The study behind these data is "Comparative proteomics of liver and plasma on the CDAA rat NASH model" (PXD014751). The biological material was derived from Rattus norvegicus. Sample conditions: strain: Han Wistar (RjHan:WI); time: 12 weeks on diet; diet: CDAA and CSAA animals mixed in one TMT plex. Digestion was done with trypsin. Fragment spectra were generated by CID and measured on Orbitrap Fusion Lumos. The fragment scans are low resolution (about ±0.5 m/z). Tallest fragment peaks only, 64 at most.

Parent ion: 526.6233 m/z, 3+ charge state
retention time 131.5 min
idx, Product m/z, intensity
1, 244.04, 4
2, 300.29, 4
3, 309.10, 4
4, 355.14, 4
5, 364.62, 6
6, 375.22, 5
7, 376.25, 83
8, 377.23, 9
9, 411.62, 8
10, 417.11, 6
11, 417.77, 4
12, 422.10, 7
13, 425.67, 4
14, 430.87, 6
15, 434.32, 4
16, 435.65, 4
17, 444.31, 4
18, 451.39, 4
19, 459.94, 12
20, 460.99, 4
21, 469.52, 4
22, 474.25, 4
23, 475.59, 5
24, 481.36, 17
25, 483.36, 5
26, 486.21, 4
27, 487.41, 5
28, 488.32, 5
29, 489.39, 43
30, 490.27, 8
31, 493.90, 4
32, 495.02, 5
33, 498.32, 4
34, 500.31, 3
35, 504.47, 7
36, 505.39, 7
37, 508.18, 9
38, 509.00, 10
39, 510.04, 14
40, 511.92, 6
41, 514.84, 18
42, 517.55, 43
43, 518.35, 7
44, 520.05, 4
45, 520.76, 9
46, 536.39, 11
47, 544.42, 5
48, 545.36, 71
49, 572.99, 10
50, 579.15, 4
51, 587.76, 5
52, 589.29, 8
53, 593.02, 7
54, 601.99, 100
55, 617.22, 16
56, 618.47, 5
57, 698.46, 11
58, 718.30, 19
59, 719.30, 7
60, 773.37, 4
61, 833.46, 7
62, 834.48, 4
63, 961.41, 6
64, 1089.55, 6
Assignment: (+229.16)-MDLEDQQIK(+229.16) 99%
Formula: C62[13C]8H118N14[15N]2O22S; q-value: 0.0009; Protein: Transcription elongation factor SPT5 (Supt5h, A0A8I5ZR84); Order not shown by the fragments: M1-L3
Peak labels: 376.25 y1; 377.23 y1 13C; 430.87 y5²⁺; 481.36 b6²⁺; 489.39 y2; 490.27 y2 13C; 520.76 parent-H2O³⁺; 536.39 b7-H2O²⁺; 545.36 b7²⁺; 589.29 b3; 601.99 b8²⁺; 617.22 y3; 718.30 b4; 719.30 b4 13C; 833.46 b5; 834.48 b5 13C; 961.41 b6; 1089.55 b7